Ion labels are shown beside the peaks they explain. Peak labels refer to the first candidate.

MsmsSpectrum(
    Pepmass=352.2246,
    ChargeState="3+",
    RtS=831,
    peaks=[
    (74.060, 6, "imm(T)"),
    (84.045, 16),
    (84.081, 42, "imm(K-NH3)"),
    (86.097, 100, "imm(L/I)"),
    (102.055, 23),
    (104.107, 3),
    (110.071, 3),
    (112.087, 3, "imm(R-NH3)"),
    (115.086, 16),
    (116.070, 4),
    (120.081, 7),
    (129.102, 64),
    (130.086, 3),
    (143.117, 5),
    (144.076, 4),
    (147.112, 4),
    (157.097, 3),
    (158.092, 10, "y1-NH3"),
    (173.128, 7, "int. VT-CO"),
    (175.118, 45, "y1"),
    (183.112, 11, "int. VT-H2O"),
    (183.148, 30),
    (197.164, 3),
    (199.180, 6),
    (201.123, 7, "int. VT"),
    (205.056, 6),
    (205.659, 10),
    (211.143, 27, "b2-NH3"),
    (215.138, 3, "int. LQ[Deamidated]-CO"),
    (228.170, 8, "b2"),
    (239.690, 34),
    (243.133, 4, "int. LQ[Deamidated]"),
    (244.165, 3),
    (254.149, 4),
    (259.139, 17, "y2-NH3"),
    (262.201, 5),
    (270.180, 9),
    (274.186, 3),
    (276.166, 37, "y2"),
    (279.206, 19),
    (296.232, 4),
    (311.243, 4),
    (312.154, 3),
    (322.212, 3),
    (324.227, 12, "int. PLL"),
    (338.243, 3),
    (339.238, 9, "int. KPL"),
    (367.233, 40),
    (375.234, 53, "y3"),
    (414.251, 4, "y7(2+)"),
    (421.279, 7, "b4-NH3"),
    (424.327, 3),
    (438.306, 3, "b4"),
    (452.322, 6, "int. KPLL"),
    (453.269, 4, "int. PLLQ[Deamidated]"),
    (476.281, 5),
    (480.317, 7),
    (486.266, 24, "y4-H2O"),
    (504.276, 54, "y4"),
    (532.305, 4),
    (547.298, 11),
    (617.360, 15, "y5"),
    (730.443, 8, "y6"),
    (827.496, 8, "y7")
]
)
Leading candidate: VKPLLQ[Deamidated]VTR - secure
Modifications: deamidation on Q6 | Calculated mass: 1053.6546 Da | Error: -2.5 ppm | Matched intensity: 59% | Bond coverage: 7 of 8 | Observed mass: 1053.652 Da | Order not fixed by the main ion series: V1-K2

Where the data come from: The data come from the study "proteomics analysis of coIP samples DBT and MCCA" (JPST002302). Taxonomy: Mus musculus. Experimental condition: genotype: wild type; treatment: anti-MCCA antibody pull-down. The enzyme used for digestion was trypsin. Spectra were recorded on Q Exactive using HCD fragmentation.